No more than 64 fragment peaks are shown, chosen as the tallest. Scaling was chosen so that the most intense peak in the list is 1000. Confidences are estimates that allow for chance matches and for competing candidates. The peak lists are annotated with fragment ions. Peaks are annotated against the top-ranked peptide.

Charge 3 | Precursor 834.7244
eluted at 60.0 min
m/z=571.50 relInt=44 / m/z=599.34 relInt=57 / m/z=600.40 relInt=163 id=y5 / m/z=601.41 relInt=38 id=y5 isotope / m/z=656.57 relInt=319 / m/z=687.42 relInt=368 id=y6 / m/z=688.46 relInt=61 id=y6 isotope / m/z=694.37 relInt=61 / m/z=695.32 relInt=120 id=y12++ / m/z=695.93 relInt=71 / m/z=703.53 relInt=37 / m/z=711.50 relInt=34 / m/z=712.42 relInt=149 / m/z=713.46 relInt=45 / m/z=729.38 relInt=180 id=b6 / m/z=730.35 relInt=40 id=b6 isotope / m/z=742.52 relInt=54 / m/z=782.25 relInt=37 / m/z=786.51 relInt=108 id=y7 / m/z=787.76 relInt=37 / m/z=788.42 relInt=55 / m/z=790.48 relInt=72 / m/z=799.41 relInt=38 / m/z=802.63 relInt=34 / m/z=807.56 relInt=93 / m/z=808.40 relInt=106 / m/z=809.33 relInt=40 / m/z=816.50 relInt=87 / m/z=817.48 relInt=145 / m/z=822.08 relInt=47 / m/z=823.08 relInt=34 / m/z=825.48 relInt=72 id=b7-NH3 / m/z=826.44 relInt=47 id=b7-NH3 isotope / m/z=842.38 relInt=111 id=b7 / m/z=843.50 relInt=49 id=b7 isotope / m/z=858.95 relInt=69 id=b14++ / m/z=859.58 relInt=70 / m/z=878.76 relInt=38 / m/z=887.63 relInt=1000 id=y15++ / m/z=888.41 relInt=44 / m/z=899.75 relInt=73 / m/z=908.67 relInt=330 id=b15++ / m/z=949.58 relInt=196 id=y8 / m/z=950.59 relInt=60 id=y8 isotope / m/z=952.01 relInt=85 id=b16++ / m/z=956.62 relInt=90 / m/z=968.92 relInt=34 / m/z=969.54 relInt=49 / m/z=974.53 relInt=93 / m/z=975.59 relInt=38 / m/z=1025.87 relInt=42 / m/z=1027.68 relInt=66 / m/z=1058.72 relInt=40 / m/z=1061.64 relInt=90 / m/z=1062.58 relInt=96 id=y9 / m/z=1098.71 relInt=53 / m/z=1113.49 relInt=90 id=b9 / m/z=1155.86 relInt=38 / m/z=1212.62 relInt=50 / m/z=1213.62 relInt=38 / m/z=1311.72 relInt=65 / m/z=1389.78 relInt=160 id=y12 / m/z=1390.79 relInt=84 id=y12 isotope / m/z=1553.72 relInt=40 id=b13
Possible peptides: {"SSNYNYLPC(pam)PDDIYVSPSQIR": "high, 99%"}
Molecular formula: C110H164N28O37S | Precursor error: -0.8 ppm | Intensity explained: 57% | Bonds covered: 8 of 20 | Neutral mass: 2501.151 Da

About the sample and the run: The sample: run type: fraction series; organism: Methanosaeta and Candidatus Velamenicoccus archaeovorus (enrichment culture); material: cells; medium: methanogenic medium with limonene as carbon source; extract: 10 000 S pellet (10kS cells); fraction: gel slice 02. The protein sample was treated with trypsin for digestion. MS/MS on LTQ Orbitrap Velos, fragmentation by CID. Low-resolution MS/MS; allow 0.5 m/z on fragment masses.